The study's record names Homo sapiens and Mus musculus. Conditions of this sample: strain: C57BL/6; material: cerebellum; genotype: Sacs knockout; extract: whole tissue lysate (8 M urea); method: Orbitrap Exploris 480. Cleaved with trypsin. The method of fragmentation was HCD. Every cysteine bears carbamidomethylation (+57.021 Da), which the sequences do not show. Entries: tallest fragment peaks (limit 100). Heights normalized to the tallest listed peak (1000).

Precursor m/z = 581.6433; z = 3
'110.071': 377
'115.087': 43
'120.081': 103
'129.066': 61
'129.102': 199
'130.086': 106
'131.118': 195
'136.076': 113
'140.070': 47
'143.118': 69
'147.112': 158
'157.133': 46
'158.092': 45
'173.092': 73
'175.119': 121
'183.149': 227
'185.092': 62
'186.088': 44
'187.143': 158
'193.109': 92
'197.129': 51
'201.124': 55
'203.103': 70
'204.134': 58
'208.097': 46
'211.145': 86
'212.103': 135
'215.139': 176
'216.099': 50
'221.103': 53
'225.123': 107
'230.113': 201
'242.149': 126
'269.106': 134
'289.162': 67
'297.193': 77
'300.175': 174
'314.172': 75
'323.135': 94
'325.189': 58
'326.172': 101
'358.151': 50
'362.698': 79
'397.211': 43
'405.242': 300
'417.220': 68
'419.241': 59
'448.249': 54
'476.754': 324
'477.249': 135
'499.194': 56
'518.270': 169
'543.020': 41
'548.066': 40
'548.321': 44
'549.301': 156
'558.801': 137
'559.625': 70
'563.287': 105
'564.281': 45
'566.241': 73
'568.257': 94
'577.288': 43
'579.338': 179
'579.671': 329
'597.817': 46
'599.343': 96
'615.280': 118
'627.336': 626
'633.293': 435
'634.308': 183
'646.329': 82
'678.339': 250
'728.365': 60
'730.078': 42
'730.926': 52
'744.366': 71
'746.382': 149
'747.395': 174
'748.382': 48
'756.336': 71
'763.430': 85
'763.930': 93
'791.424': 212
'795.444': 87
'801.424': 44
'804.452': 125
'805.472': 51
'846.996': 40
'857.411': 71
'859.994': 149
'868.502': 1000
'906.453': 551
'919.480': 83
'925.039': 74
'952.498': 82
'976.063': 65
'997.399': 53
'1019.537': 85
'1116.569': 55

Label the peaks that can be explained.
110.071 (imm H), 136.076 (imm Y), 143.118 (a2), 158.092 (y1-NH3), 175.119 (y1), 314.172 (b5++), 326.172 (int PID), 362.698 (b6++), 419.241 (b7++), 448.249 (y4), 476.754 (b8++), 549.301 (y5), 558.801 (y10++), 597.817 (b10++), 599.343 (a5), 627.336 (b5), 678.339 (y6), 791.424 (y7), 906.453 (y8), 952.498 (b8), 1019.537 (y9)

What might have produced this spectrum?
GLRYHPIDIETSVSR
Confidence in the match: 99%
Likely interfering peptide: HMALDMGNEIDTQNR, charge 3, m/z 582.26; its peaks: 269.106 (b2), 289.162 (y2), 417.220 (y3), 518.270 (y4), 568.257 (b5), 633.293 (y5), 746.382 (y6)